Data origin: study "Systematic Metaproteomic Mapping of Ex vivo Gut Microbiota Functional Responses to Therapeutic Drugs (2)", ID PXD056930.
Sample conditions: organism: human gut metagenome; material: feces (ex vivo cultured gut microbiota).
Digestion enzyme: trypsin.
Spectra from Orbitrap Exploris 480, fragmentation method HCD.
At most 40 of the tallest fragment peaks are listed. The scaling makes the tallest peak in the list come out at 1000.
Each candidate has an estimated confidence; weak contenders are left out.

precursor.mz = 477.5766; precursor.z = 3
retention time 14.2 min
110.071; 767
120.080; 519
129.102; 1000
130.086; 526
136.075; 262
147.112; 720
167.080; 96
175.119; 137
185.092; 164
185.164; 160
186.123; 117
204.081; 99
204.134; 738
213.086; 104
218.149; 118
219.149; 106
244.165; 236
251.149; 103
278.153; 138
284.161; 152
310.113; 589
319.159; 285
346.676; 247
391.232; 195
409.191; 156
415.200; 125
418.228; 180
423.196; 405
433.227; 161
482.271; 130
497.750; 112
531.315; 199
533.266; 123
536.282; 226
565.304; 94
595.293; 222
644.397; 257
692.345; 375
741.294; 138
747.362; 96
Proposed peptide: TKHAETAPSVMMK
Match confidence: 0.90
Modifications: none
Calculated mass: 1429.7058 Da
Share of listed intensity explained: 42%
Cleavages seen: 5 of 12
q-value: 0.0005
Precursor neutral mass: 1429.708 Da
Order not shown by the fragments: T1-A7, S9-V10
Interpreted peaks: 110.071 Imm-H | 129.102 y1-H2O | 130.086 y1-NH3 | 147.112 y1 | 278.153 y2 | 284.161 internal PSV | 346.676 y6 2+ | 409.191 y3 | 415.200 internal PSVM | 595.293 y5 | 692.345 y6